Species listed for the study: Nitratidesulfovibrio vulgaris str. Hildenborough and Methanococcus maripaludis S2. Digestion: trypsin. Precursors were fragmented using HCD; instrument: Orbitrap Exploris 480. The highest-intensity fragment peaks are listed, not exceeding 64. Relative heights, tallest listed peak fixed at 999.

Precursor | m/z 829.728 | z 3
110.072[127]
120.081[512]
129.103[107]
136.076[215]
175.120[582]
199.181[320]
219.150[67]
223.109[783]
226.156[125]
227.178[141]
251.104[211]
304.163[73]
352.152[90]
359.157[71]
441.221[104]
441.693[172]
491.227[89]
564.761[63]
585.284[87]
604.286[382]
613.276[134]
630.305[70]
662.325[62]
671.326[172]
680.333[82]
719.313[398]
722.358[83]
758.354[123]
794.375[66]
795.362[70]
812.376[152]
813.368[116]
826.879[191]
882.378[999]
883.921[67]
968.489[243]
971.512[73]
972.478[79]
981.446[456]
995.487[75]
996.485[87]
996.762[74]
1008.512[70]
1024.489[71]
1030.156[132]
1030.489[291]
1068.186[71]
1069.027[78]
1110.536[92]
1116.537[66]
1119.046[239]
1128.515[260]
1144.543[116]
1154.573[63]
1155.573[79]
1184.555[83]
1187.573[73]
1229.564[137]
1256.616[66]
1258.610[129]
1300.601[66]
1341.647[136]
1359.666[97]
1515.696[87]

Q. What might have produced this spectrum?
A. SYTEQLLHGSAATFVYDYHER
How sure: 0.99
Also possible: n/a

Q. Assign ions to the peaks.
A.
m/z 175.120: y1
m/z 304.163: y2
m/z 441.221: y3
m/z 604.286: y4
m/z 719.313: y5
m/z 882.378: y6
m/z 441.693: y6(2+)
m/z 981.446: y7
m/z 491.227: y7(2+)
m/z 1128.515: y8
m/z 564.761: y8(2+)
m/z 1229.564: y9
m/z 1300.601: y10
m/z 1515.696: y13
m/z 758.354: y13(2+)
m/z 826.879: y14(2+)
m/z 1119.046: y19(2+)
m/z 251.104: b2
m/z 352.152: b3
m/z 972.478: b8
m/z 1116.537: b10
m/z 1187.573: b11
m/z 1258.610: b12
m/z 1359.666: b13
m/z 680.333: b13(2+)
m/z 995.487: y17-NH3(2+)
m/z 1110.536: y19-NH3(2+)
m/z 585.284: b11-H2O(2+)
m/z 1341.647: b13-H2O
m/z 671.326: b13-H2O(2+)
m/z 223.109: a2
m/z 199.181: internal-LL-CO
m/z 227.178: internal-LL
m/z 359.157: internal-TEQ
m/z 110.072: imm(H)
m/z 120.081: imm(F)
m/z 136.076: imm(Y)